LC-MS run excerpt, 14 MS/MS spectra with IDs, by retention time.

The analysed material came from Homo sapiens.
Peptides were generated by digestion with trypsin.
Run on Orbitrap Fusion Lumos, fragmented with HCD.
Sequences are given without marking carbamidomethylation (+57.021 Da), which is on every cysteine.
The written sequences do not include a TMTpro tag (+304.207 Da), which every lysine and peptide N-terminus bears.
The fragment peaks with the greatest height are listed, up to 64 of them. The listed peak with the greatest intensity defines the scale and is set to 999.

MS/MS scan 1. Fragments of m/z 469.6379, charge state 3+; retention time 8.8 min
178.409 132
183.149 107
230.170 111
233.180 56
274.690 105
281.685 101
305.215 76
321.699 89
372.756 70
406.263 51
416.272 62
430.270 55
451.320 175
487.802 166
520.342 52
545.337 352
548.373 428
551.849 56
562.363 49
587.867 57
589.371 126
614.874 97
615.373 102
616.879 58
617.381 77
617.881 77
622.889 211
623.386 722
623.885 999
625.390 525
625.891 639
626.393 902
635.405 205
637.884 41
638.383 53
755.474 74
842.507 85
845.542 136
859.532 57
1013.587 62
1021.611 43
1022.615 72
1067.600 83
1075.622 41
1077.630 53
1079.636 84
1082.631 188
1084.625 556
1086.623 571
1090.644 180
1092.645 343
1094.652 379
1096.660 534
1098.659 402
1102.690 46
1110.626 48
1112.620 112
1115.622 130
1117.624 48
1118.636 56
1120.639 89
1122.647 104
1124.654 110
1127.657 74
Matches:
- TRPISPK: secure
Marked peaks: 451.32 is y1 +K; 548.37 is y2 +P; 274.69 is y2++; 635.41 is y3 +S; 845.54 is y5 +PI; 406.26 is b1 +T; 562.36 is b2 +R; 281.69 is b2++; 859.53 is b5 +PIS; 430.27 is b5++; 545.34 is b2-NH3; 321.70 is b3-NH3++; 755.47 is b4-NH3; 842.51 is b5-NH3; 305.22 is whole tag

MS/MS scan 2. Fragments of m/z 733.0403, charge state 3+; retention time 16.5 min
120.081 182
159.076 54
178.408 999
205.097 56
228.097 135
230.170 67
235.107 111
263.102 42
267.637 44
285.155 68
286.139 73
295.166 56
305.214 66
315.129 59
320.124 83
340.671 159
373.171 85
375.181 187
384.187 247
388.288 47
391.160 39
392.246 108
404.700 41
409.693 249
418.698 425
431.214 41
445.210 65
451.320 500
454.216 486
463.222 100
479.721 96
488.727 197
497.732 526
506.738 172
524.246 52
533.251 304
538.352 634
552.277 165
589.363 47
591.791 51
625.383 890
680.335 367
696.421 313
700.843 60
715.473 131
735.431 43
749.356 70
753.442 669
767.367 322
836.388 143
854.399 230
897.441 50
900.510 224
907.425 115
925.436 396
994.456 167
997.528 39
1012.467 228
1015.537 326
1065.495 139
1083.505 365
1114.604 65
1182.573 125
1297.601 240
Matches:
- SCQSSASAVDFGASSK: secure
Marked peaks: 451.32 is y1 +K; 538.35 is y2 +S; 625.38 is y3 +S; 696.42 is y4 +A; 753.44 is y5 +G; 900.51 is y6 +F; 1015.54 is y7 +D; 1114.60 is y8 +V; 392.25 is b1 +S; 552.28 is b2 +C; 680.34 is b3 +Q; 767.37 is b4 +S; 854.40 is b5 +S; 925.44 is b6 +A; 1012.47 is b7 +S; 1083.51 is b8 +A; 1182.57 is b9 +V; 1297.60 is b10 +D; 735.43 is y5-H2O; 997.53 is y7-H2O; 749.36 is b4-H2O; 836.39 is b5-H2O; 907.43 is b6-H2O; 994.46 is b7-H2O; 1065.50 is b8-H2O; 897.44 is a6; 159.08 is internal SA; 205.10 is internal FG; 235.11 is internal DF-CO; 263.10 is internal DF; 286.14 is internal AVD; 320.12 is internal DFG; 373.17 is internal SAVD; 391.16 is internal DFGA; 120.08 is F immonium; 305.21 is whole tag

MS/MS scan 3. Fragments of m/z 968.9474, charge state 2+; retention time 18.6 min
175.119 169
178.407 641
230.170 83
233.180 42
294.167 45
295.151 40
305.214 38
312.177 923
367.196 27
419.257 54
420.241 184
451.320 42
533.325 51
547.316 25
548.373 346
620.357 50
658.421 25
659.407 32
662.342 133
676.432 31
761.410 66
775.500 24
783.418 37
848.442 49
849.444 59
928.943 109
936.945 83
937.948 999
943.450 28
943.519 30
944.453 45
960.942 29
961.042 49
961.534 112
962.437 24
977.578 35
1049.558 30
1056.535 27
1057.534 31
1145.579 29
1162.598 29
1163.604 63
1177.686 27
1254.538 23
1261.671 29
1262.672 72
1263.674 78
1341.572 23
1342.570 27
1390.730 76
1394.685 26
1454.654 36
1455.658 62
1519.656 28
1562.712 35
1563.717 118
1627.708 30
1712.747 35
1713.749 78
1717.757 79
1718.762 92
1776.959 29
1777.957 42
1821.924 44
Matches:
- DLSYCLSGM(ox)YDHR: secure
Marked peaks: 175.12 is y1 +R; 312.18 is y2 +H; 420.24 is b1 +D; 533.33 is b2 +L; 620.36 is b3 +S; 783.42 is b4 +Y; 943.45 is b5 +C; 1056.54 is b6 +L; 294.17 is y2-H2O; 295.15 is y2-NH3; 936.95 is p-CH4SO++; 305.21 is whole tag; 1057.53 is b6 M+1

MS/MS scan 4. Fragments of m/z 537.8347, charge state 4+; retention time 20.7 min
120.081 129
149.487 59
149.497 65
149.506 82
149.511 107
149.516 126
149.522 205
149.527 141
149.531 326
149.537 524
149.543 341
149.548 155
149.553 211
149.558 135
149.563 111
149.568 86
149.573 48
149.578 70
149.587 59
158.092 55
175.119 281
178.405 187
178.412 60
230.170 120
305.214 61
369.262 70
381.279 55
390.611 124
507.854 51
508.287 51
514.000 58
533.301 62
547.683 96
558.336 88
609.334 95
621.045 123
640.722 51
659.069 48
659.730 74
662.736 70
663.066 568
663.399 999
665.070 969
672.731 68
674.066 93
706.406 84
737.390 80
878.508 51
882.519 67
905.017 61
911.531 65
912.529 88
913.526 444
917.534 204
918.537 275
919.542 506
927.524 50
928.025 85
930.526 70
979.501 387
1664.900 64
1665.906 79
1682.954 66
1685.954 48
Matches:
- KKPCITYGLR: probable
Marked peaks: 175.12 is y1 +R; 508.29 is y4 +YGL; 609.33 is y5 +T; 979.50 is y8 +PCI; 706.41 is y9++ +K; 369.26 is b1++ +K; 390.61 is b2+++ +K; 514.00 is b5+++ +PCI; 547.68 is b6+++ +T; 621.05 is b8+++ +YG; 158.09 is y1-NH3; 305.21 is whole tag

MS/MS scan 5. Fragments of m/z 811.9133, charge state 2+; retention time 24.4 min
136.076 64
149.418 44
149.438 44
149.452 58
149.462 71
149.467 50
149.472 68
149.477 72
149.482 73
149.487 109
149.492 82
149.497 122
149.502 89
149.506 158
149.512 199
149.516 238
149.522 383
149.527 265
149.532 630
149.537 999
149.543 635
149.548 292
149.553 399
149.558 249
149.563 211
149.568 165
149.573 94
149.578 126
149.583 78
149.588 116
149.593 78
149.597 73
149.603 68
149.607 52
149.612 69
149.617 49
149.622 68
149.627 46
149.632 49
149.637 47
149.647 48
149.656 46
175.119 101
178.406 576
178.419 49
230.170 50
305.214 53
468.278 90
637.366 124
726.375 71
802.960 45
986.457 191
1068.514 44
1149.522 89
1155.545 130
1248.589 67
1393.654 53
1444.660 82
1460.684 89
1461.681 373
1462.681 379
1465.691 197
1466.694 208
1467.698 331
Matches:
- YSGNMEYVISR: probable
Marked peaks: 175.12 is y1 +R; 637.37 is y5; 1068.51 is y9; 1155.55 is y10 +S; 468.28 is b1 +Y; 726.38 is b4 +SGN; 986.46 is b6 +ME; 1149.52 is b7 +Y; 1248.59 is b8 +V; 136.08 is Y immonium; 305.21 is whole tag

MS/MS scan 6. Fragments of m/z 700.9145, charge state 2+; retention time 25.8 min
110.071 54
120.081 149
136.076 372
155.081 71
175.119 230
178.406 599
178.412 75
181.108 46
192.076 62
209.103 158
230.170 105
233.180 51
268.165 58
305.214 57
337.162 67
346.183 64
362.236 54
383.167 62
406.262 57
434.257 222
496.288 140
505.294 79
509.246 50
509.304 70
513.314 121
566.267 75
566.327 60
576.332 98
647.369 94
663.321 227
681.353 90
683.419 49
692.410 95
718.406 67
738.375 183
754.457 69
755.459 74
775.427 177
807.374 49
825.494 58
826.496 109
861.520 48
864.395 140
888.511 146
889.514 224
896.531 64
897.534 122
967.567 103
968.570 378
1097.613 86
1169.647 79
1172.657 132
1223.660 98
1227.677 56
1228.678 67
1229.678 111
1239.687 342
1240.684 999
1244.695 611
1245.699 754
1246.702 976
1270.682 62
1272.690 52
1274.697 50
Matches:
- EAAAAGLPGLAR: secure
Marked peaks: 175.12 is y1 +R; 513.31 is y5; 683.42 is y7 +GL; 754.46 is y8 +A; 825.49 is y9 +A; 896.53 is y10 +A; 967.57 is y11 +A; 434.26 is b1 +E; 505.29 is b2 +A; 576.33 is b3 +A; 647.37 is b4 +A; 718.41 is b5 +A; 775.43 is b6 +G; 888.51 is b7 +L; 496.29 is y5-NH3; 406.26 is a1; 305.21 is whole tag

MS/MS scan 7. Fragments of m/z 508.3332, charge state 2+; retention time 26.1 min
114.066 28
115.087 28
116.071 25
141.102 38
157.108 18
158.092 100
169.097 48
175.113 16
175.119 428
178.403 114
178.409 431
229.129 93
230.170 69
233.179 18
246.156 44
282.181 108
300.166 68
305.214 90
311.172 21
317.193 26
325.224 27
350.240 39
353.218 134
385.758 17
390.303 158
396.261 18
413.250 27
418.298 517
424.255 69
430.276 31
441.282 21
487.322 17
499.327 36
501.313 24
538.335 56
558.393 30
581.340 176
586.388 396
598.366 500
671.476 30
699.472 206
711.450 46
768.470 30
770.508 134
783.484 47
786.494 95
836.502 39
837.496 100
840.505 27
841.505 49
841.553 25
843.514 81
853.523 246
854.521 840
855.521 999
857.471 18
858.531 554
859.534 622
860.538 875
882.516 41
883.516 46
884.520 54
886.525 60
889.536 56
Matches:
- LPALAAR: secure
Marked peaks: 175.12 is y1 +R; 246.16 is y2 +A; 317.19 is y3 +A; 430.28 is y4 +L; 501.31 is y5 +A; 598.37 is y6 +P; 418.30 is b1 +L; 586.39 is b3 +PA; 699.47 is b4 +L; 770.51 is b5 +A; 841.55 is b6 +A; 157.11 is y1-H2O; 158.09 is y1-NH3; 229.13 is y2-NH3; 300.17 is y3-NH3; 413.25 is y4-NH3; 581.34 is y6-NH3; 390.30 is a1; 558.39 is a3; 671.48 is a4; 499.33 is p-H2O++; 282.18 is internal PAL; 353.22 is internal PALA; 424.26 is internal PALAA; 305.21 is whole tag

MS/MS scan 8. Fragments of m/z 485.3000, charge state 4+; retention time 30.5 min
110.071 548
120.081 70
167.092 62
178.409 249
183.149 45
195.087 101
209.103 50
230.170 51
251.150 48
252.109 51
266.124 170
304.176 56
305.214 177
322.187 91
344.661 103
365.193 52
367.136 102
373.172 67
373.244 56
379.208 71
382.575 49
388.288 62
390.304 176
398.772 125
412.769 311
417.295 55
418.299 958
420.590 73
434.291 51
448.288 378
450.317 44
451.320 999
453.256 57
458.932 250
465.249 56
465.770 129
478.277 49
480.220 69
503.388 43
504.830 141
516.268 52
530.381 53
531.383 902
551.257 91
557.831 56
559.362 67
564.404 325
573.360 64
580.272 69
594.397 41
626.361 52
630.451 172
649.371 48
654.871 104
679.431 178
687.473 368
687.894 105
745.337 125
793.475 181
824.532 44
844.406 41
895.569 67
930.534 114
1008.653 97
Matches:
- ILVGHALHNDLK: secure
Marked peaks: 451.32 is y1 +K; 564.40 is y2 +L; 679.43 is y3 +D; 793.48 is y4 +N; 930.53 is y5 +H; 465.77 is y5++; 557.83 is y7++ +AL; 626.36 is y8++ +H; 654.87 is y9++ +G; 418.30 is b1 +I; 531.38 is b2 +L; 630.45 is b3 +V; 687.47 is b4 +G; 824.53 is b5 +H; 412.77 is b5++; 895.57 is b6 +A; 448.29 is b6++; 1008.65 is b7 +L; 504.83 is b7++; 573.36 is b8++ +H; 382.58 is b8+++; 420.59 is b9+++ +N; 687.89 is b10++ +D; 458.93 is b10+++; 434.29 is y1-NH3; 390.30 is a1; 503.39 is a2; 167.09 is internal GH-CO; 195.09 is internal GH; 209.10 is internal HA; 251.15 is internal LH; 252.11 is internal HN; 266.12 is internal GHA; 322.19 is internal HAL; 365.19 is internal LHN; 367.14 is internal HND; 379.21 is internal GHAL; 480.22 is internal LHND; 110.07 is H immonium; 305.21 is whole tag

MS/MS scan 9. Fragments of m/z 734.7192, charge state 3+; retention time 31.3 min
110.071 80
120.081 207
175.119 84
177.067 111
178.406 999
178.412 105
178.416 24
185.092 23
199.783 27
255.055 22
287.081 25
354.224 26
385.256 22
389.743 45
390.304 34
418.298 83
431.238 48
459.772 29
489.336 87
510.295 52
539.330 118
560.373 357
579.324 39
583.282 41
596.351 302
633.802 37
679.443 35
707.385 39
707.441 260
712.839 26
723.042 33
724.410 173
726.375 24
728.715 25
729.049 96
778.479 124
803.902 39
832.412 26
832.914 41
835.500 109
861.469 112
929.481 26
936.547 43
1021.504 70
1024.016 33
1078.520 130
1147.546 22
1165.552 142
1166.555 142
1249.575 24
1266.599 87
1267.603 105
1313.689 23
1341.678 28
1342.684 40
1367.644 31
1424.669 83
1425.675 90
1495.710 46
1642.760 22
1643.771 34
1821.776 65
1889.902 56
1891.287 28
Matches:
- LAAFAGTTSGCHQGPGPLR: secure
Marked peaks: 175.12 is y1 +R; 385.26 is y3 +PL; 539.33 is y5 +PG; 596.35 is y6 +G; 724.41 is y7 +Q; 861.47 is y8 +H; 431.24 is y8++; 1021.50 is y9 +C; 1078.52 is y10 +G; 1165.55 is y11 +S; 583.28 is y11++; 1266.60 is y12 +T; 633.80 is y12++; 1367.64 is y13 +T; 1424.67 is y14 +G; 712.84 is y14++; 1495.71 is y15 +A; 418.30 is b1 +L; 489.34 is b2 +A; 560.37 is b3 +A; 707.44 is b4 +F; 778.48 is b5 +A; 835.50 is b6 +G; 936.55 is b7 +T; 1341.68 is b11; 803.90 is b13++ +HQ; 832.41 is b14++ +G; 579.32 is y6-NH3; 707.39 is y7-NH3; 1147.55 is y11-H2O; 1249.58 is y12-NH3; 390.30 is a1; 679.44 is a4; 1313.69 is a11; 728.72 is p-H2O+++; 729.05 is p-NH3+++; 110.07 is H immonium; 120.08 is F immonium; 832.91 is b14++ M+1; 1166.56 is y11 M+1; 1267.60 is y12 M+1; 1342.68 is b11 M+1; 1425.68 is y14 M+1

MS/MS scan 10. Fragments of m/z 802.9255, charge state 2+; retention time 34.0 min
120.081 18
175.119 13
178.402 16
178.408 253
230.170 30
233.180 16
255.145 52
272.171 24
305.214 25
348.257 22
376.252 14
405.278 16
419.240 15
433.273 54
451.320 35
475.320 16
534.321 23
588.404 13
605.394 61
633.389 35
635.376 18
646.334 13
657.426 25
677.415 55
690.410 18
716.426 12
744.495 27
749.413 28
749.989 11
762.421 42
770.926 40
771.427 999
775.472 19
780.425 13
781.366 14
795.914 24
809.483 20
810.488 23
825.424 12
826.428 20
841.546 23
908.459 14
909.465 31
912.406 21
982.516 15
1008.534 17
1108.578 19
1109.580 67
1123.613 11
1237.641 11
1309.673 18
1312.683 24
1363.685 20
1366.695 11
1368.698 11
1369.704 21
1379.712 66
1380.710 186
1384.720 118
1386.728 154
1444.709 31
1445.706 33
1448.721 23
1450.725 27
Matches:
- QTVM(ox)FSATFPR: probable
Marked peaks: 175.12 is y1 +R; 272.17 is y2 +P; 419.24 is y3 +F; 825.42 is y7; 433.27 is b1 +Q; 534.32 is b2 +T; 633.39 is b3 +V; 780.43 is b4 +M(ox); 255.15 is y2-NH3; 908.46 is y8-CH4SO; 1108.58 is y10-CH4SO; 716.43 is b4-CH4SO; 762.42 is b4-H2O; 405.28 is a1; 605.39 is a3; 770.93 is p-CH4SO++; 120.08 is F immonium; 305.21 is whole tag

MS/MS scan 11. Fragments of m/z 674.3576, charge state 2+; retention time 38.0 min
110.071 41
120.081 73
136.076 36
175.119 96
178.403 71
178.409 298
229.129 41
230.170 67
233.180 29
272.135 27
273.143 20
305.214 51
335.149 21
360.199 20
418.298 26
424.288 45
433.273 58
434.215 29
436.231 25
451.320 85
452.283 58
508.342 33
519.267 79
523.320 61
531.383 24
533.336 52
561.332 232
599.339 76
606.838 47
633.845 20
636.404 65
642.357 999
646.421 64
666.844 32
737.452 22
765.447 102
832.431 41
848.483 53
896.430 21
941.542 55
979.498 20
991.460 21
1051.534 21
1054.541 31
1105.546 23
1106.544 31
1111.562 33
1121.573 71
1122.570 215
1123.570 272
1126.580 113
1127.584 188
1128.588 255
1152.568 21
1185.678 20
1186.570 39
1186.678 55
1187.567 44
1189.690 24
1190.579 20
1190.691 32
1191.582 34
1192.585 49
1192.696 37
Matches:
- FALEM(ox)FNR: probable
Marked peaks: 175.12 is y1 +R; 436.23 is y3 +FN; 896.43 is y7; 452.28 is b1 +F; 523.32 is b2 +A; 636.40 is b3 +L; 765.45 is b4 +E; 272.14 is y2-NH3; 519.27 is y4-CH4SO; 832.43 is y7-CH4SO; 848.48 is b5-CH4SO; 424.29 is a1; 737.45 is a4; 642.36 is p-CH4SO++; 120.08 is F immonium; 305.21 is whole tag

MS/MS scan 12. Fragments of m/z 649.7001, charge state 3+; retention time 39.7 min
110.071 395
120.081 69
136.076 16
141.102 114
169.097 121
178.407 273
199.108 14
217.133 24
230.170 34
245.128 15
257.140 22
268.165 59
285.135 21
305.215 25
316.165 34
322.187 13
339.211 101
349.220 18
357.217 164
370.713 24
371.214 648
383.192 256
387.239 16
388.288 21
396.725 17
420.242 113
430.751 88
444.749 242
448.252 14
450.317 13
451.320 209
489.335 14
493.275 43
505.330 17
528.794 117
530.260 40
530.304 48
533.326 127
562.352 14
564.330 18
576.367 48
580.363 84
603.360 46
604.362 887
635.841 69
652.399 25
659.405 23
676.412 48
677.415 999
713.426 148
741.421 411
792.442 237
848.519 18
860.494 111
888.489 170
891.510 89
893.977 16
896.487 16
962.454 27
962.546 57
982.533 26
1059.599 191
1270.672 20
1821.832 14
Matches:
- DLAHFPAVDPEK: secure
Marked peaks: 451.32 is y1 +K; 580.36 is y2 +E; 677.42 is y3 +P; 339.21 is y3++; 792.44 is y4 +D; 396.73 is y4++; 891.51 is y5 +V; 962.55 is y6 +A; 1059.60 is y7 +P; 530.30 is y7++; 420.24 is b1 +D; 533.33 is b2 +L; 604.36 is b3 +A; 741.42 is b4 +H; 371.21 is b4++; 888.49 is b5 +F; 444.75 is b5++; 493.28 is b6++ +P; 528.79 is b7++ +A; 1270.67 is b9 +VD; 635.84 is b9++; 562.35 is y2-H2O; 659.41 is y3-H2O; 505.33 is a2; 576.37 is a3; 713.43 is a4; 860.49 is a5; 141.10 is internal PA-CO; 169.10 is internal PA; 217.13 is internal FP-CO; 245.13 is internal FP; 257.14 is internal HF-CO; 268.17 is internal PAV; 285.14 is internal HF; 316.17 is internal FPA; 322.19 is internal LAH; 383.19 is internal PAVD; 110.07 is H immonium; 120.08 is F immonium; 305.22 is whole tag

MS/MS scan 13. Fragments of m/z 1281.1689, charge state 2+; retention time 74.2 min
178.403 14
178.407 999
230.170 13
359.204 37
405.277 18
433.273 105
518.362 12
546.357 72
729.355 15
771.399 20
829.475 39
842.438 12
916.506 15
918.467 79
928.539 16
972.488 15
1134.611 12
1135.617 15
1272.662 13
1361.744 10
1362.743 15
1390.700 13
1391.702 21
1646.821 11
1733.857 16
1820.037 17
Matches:
- QLPADSPGTPFLDFPVTDSPR: probable
Marked peaks: 359.20 is y3 +SPR; 771.40 is y7; 918.47 is y8 +F; 1390.70 is y12; 433.27 is b1 +Q; 546.36 is b2 +L; 829.48 is b5 +PAD; 916.51 is b6 +S; 405.28 is a1; 518.36 is a2; 1391.70 is y12 M+1

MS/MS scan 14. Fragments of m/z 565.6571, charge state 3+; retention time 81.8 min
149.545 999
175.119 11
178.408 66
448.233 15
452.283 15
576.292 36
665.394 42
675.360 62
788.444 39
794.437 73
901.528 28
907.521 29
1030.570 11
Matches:
- FNVELIVQCIR: secure
Marked peaks: 175.12 is y1 +R; 448.23 is y3 +CI; 576.29 is y4 +Q; 675.36 is y5 +V; 788.44 is y6 +I; 901.53 is y7 +L; 1030.57 is y8 +E; 452.28 is b1 +F; 665.39 is b3 +NV; 794.44 is b4 +E; 907.52 is b5 +L